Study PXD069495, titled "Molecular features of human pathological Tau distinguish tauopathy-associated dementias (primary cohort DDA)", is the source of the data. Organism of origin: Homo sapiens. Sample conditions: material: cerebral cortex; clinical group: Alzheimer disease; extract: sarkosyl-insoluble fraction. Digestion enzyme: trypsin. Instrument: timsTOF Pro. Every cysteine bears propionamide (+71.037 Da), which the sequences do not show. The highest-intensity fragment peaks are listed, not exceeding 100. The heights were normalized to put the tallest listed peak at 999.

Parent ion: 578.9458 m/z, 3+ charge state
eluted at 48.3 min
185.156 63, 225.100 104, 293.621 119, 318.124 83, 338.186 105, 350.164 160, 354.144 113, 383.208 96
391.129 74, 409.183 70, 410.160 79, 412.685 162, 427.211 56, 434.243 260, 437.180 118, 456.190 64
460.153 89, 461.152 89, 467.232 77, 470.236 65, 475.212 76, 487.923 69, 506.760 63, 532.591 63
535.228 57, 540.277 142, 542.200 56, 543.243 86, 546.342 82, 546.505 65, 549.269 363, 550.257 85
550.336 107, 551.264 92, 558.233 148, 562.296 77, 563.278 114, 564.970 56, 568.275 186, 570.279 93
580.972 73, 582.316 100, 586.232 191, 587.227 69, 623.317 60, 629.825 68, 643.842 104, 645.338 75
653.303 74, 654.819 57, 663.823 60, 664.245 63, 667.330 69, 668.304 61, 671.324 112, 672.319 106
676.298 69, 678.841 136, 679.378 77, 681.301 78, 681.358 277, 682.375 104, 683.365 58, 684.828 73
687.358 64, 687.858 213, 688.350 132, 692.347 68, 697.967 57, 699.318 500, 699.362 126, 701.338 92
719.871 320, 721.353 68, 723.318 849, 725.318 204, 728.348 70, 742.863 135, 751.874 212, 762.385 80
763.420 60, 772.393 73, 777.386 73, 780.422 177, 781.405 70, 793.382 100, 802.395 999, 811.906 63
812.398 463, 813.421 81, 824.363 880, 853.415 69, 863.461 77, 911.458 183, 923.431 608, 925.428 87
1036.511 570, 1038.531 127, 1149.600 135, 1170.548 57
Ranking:
1) MTESHLLVTCDCLK [99%]
Mods: only the fixed ones
Chemical formula: C72H123N19O24S3
Precursor error: +0.3 ppm
Share of listed intensity explained: 53%
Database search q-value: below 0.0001
Protein match: DCC-interacting protein 13-alpha (APPL1, Q9UKG1)
Location: 540-553
Observed mass: 1733.816 Da
Residues the ladder does not order: C12-K14
Annotated peaks: y13++ at 802.395, y6 at 824.363, y5 at 723.318, y7 at 923.431, y8 at 1036.511, b6 at 699.318, b7 at 812.398, y4 at 549.269, y3 at 434.243, y12++ at 751.874, b5 at 586.232, b8 at 911.458, y6++ at 412.685, b6++ at 350.164, a5 at 558.233, y11-NH3++ at 678.841, y12-H2O++ at 742.863, y9 at 1149.600, b5++ at 293.621, y10++ at 643.842, int. SH at 225.100, y13-H2O++ at 793.382, b6-H2O at 681.301, int. TCD at 391.129, y11++ at 687.358, b9++ at 506.760